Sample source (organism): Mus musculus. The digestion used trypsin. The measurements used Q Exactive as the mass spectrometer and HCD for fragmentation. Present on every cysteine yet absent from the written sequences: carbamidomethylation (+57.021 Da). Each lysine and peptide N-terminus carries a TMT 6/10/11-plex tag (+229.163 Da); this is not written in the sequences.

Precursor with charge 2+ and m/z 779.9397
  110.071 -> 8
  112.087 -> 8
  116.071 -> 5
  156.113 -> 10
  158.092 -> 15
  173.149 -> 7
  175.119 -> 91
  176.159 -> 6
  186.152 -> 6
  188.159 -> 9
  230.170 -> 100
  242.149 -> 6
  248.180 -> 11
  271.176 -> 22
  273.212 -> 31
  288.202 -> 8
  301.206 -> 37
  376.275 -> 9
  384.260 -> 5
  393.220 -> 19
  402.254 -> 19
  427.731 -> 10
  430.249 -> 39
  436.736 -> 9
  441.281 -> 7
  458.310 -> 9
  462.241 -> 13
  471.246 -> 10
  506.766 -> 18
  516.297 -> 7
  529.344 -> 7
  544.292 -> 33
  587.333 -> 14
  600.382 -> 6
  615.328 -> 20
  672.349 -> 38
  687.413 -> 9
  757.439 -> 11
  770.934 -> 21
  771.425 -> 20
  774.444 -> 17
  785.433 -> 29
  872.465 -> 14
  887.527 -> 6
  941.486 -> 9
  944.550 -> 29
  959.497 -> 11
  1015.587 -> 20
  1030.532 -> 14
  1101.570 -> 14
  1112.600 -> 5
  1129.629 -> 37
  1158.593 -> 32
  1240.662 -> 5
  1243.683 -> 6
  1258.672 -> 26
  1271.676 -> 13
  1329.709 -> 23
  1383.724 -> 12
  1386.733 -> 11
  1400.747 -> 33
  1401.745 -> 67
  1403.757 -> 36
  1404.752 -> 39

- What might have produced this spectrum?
  AENAGLSSAAGLLR (0.99)

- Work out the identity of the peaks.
  immonium R-NH3 = 112.087, y1-NH3 = 158.092, y1 = 175.119, whole tag = 230.170, int. AGL = 242.149, y2-NH3 = 271.176, a1 = 273.212, y2 = 288.202, b1 = 301.206, y3-NH3 = 384.260, a2 = 402.254, b2 = 430.249, y4-NH3 = 441.281, y4 = 458.310, a3 = 516.297, y5 = 529.344, b3 = 544.292, a4 = 587.333, y6 = 600.382, b4 = 615.328, b5 = 672.349, y7 = 687.413, a6 = 757.439, precursor-H2O++ = 770.934, precursor-NH3++ = 771.425, y8 = 774.444, b6 = 785.433, b7 = 872.465, y9 = 887.527, b8-H2O = 941.486, y10 = 944.550, b8 = 959.497, y11 = 1015.587, b9 = 1030.532, b10 = 1101.570, y12-NH3 = 1112.600, y12 = 1129.629, b11 = 1158.593, y13-H2O = 1240.662, a12 = 1243.683, y13 = 1258.672, b12 = 1271.676